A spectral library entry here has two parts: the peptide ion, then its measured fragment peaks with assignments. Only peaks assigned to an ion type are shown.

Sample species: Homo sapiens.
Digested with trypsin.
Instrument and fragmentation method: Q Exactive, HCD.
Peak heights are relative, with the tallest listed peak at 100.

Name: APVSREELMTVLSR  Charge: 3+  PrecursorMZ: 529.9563
1077.567 [11%] [y9]
882.469 [16%] [b8]
819.476 [10%] [y7]
769.388 [42%] [b7]
710.385 [40%] [y12++]
706.392 [42%] [y6]
698.347 [41%] [PVSREE internal]
660.856 [15%] [y11++]
575.349 [100%] [y5]
474.304 [51%] [y4]
375.233 [60%] [y3]
358.209 [9%] [y3-NH3]
262.151 [14%] [y2]
245.123 [16%] [y2-NH3]
201.124 [40%] [TV internal]
197.129 [10%] [PV internal]
175.119 [68%] [y1]
173.129 [41%] [TV-CO internal]
169.134 [42%] [PV-CO internal]
169.097 [36%] [b2]
158.092 [11%] [y1-NH3]
141.102 [14%] [a2]
Posterior probability: 0.99